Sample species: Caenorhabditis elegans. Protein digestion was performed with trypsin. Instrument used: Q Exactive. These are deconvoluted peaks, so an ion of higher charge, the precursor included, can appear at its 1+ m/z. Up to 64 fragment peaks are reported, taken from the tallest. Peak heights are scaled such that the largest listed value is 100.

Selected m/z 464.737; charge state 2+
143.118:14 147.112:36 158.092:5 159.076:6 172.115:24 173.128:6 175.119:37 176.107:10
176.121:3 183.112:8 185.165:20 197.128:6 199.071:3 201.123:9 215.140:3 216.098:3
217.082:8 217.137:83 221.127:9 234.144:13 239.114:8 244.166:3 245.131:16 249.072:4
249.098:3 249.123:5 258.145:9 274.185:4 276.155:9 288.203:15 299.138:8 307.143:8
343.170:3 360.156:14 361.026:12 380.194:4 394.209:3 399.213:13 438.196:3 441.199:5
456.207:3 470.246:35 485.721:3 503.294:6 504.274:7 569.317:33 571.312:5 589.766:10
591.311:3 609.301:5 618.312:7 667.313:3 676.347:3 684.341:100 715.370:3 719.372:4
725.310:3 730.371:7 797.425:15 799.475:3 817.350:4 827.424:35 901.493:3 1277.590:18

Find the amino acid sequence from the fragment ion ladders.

Since the precursor at m/z 464.737 has charge 2+, its neutral mass is 927.459 Da.

Stepping through the y ions from the C-terminus, beginning from water plus a proton (19.018):
y1 175.119: +156.101 = R
y3 399.213: +224.094 = a gap (could be H + S, in either order)
y4 470.246: +71.033 = A
y5 569.317: +99.071 = V
y6 684.341: +115.024 = D
y7 797.425: +113.084 = L/I
From the last y ion up to MH+: 131.04 = M

With a proton (1.007) as the starting point, the b ladder from the N-terminus reads:
b2 245.131: +244.124 = a gap (could be F + P, or L/I + M, in either order)
b3 360.156: +115.025 = D

The steps fix MLDVA<224.094>R, where a mass stands for residues that they leave open. L stands for leucine or isoleucine, which have the same mass.

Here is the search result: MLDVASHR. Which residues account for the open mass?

224.094 = SH (calculated 224.091)
Total: 927.460 Da calculated, 927.459 Da from the precursor.

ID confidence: 0.99
Fragment annotation:
158.092: y1-NH3
159.076: internal-AS
175.119: y1
176.121: y1 M+1
217.137: a2
245.131: b2
258.145: internal-VAS
276.155: y5-H2O++
360.156: b3
399.213: y3
470.246: y4
569.317: y5
667.313: y6-NH3
684.341: y6
797.425: y7